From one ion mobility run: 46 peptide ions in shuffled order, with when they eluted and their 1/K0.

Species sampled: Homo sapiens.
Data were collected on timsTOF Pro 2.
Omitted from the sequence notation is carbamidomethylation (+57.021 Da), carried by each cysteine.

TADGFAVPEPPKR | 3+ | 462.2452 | 48.0 min | 0.840
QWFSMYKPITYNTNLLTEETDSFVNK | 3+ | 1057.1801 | 91.0 min | 1.086
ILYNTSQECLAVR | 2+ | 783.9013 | 57.4 min | 1.068
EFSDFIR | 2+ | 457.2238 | 60.0 min | 0.855
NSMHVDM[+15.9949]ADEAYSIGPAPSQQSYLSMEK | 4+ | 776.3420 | 70.0 min | 1.012
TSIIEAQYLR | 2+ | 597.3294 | 60.7 min | 0.937
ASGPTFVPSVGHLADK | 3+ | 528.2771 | 59.1 min | 0.811
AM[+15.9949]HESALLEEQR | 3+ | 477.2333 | 31.3 min | 0.789
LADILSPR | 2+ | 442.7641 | 49.2 min | 0.845
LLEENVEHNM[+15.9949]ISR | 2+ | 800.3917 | 41.4 min | 1.136
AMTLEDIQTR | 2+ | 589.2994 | 54.4 min | 0.935
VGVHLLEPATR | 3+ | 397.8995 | 48.6 min | 0.783
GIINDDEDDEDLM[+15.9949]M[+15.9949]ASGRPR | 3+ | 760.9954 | 51.0 min | 1.014
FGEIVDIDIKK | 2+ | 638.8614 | 62.8 min | 0.998
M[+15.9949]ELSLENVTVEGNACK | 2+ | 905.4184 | 61.7 min | 1.112
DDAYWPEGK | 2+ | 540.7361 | 50.2 min | 0.881
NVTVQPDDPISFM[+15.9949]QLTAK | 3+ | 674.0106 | 75.8 min | 0.938
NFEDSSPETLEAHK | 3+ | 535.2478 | 42.0 min | 0.856
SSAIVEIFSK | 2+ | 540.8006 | 68.2 min | 0.875
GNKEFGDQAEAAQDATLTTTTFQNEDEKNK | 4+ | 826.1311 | 56.6 min | 1.060
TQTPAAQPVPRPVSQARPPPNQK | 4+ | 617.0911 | 35.7 min | 0.990
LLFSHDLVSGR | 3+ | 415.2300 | 58.9 min | 0.782
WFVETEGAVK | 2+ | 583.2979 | 59.4 min | 0.913
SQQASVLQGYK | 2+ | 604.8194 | 40.0 min | 0.937
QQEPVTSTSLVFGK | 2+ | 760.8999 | 61.2 min | 1.055
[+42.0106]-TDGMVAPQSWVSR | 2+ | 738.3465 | 55.2 min | 1.022
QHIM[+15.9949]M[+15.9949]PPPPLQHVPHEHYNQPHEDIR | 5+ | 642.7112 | 42.5 min | 0.963
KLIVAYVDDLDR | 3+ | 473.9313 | 65.6 min | 0.797
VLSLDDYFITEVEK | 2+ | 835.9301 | 90.5 min | 1.103
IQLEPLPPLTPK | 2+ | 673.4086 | 76.6 min | 0.983
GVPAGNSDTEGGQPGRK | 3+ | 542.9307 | 28.3 min | 0.851
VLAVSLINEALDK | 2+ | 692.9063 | 86.0 min | 1.000
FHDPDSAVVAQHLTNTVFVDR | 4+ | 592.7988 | 68.9 min | 0.892
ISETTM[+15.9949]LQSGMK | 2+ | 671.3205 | 40.9 min | 0.976
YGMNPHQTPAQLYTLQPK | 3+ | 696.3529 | 59.6 min | 0.952
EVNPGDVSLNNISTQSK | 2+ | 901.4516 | 58.5 min | 1.118
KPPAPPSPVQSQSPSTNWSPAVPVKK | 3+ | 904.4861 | 55.7 min | 1.017
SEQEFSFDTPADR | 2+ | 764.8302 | 57.7 min | 1.032
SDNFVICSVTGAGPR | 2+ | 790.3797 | 64.8 min | 1.031
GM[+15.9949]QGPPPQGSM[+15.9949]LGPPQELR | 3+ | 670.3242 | 53.8 min | 0.887
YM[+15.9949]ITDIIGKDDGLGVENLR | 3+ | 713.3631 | 81.4 min | 0.901
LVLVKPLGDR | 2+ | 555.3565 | 53.3 min | 0.936
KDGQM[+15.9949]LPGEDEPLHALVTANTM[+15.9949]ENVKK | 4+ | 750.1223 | 58.3 min | 0.992
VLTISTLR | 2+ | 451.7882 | 56.4 min | 0.843
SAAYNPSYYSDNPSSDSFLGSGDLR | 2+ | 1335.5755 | 73.7 min | 1.331
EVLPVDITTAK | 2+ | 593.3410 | 63.8 min | 0.927